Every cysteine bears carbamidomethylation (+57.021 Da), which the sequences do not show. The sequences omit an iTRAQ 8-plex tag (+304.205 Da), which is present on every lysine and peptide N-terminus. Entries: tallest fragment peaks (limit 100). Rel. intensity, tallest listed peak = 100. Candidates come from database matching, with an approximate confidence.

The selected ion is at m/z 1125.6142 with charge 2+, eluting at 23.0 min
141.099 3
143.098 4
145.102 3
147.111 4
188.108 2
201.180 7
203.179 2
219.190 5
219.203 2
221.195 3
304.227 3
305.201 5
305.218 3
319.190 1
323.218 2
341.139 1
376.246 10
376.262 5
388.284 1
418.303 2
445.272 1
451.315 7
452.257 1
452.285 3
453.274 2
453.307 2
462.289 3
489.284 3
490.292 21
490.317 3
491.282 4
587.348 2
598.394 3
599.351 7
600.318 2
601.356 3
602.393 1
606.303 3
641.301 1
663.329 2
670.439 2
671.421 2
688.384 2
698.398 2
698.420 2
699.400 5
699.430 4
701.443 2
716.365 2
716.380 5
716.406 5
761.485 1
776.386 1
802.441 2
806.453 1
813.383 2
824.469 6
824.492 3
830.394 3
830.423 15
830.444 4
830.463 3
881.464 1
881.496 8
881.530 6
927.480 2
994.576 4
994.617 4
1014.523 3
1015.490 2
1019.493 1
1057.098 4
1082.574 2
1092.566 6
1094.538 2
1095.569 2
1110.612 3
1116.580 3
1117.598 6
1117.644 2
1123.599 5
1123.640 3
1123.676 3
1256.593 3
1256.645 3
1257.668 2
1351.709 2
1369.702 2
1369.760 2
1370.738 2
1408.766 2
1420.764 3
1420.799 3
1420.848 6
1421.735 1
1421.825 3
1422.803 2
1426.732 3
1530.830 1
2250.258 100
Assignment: ANPENPSIELGPEFK (secure, 99%)
PTMs: only the fixed ones
Theoretical neutral mass: 2249.2153 Da
Precursor error: -0.7 ppm
Explained intensity: 23%
Measured neutral mass: 2249.214 Da
Peak labels: b1 (376.246), y1 (451.315), a2 (462.289), b2 (490.292), b3 (587.348), y2 (598.394), b4 (716.380), y4 (824.492), b5 (830.423), y5 (881.496), b6 (927.480), y6 (994.576), b7 (1014.523), y7 (1123.640), b9 (1256.645), b10-H2O (1351.709), b10 (1369.702), y10 (1420.799), b11 (1426.732)

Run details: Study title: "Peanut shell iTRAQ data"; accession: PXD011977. The sample was sourced from Arachis hypogaea. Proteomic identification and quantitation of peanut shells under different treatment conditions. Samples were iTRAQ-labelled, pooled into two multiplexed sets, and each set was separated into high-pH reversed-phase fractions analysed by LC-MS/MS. Sample details: run type: fraction series; material: shell; extract: high-pH reversed-phase peptide fraction; itraq channels: mixed treatment conditions. Proteins were digested with trypsin. Measured on TripleTOF 5600.